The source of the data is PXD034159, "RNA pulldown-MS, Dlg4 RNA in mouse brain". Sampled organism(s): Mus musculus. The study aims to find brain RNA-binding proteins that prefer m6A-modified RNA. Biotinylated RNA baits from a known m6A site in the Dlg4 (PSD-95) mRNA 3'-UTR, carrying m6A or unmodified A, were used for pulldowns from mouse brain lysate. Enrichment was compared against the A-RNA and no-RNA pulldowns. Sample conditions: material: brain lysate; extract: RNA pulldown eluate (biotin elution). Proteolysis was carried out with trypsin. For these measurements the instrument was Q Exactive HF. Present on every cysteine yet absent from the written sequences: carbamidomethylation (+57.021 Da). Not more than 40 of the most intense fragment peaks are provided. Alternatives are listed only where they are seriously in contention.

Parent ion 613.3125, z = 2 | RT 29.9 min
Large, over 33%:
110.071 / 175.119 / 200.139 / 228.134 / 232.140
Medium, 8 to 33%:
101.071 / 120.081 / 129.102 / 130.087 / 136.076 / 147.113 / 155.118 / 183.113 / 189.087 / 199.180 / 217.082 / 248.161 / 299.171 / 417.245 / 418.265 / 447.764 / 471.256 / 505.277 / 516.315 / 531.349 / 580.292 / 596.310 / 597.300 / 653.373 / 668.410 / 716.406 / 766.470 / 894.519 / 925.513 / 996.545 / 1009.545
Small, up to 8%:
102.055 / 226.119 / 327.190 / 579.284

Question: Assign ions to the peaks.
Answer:
175.119: y1 +R
417.245: y3 +IE
516.315: y4 +V
653.373: y5 +H
327.190: y5^2+
894.519: y8 +GAL
447.764: y8^2+
1009.545: y9 +D
505.277: y9^2+
217.082: b2 +SE
189.087: a2
102.055: imm. E
110.071: imm. H

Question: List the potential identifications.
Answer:
  SEDGALHVIER (firm, 99%)

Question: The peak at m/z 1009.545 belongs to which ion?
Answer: Peak m/z 1009.545 -> y9: the last 9 residues (DGALHVIER), charge 1+.

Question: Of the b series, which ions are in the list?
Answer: b2.

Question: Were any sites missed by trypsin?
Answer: None were missed.